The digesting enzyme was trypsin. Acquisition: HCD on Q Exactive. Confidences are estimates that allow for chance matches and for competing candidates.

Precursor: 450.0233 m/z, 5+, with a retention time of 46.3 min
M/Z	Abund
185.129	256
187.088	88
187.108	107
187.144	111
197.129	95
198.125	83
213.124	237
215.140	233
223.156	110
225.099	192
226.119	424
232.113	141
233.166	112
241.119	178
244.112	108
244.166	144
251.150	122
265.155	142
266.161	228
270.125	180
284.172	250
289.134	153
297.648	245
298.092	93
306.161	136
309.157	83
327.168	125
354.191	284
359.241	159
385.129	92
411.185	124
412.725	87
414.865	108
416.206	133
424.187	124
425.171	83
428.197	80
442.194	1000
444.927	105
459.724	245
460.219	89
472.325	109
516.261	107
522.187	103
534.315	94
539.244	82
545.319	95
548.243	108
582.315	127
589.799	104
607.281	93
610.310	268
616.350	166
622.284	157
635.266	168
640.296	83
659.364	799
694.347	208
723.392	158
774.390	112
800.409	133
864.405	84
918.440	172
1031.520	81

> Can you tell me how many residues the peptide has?
18 amino acid residues.

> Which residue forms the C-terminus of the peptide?
K, that is, lysine.

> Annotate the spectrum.
mz,ion
442.194,b4
226.119,b2
284.172,y2
459.724,y7++
266.161,y2-H2O
694.347,y5
918.440,y7
622.284,b6-H2O
416.206,y6++
327.168,b3
424.187,b4-H2O
548.243,int HC[Carbamidomethyl]HI
516.261,y8++
589.799,y9++
522.187,int SHC[Carbamidomethyl]H
534.315,y4
385.129,int SHC[Carbamidomethyl]
864.405,b8-H2O
640.296,b6
309.157,b3-H2O
425.171,b4-NH3
198.125,a2
539.244,b5
1031.520,y8

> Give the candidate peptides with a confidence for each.
PQTDPTLEWFLSHC[Carbamidomethyl]HIHK
Estimated probability: 99%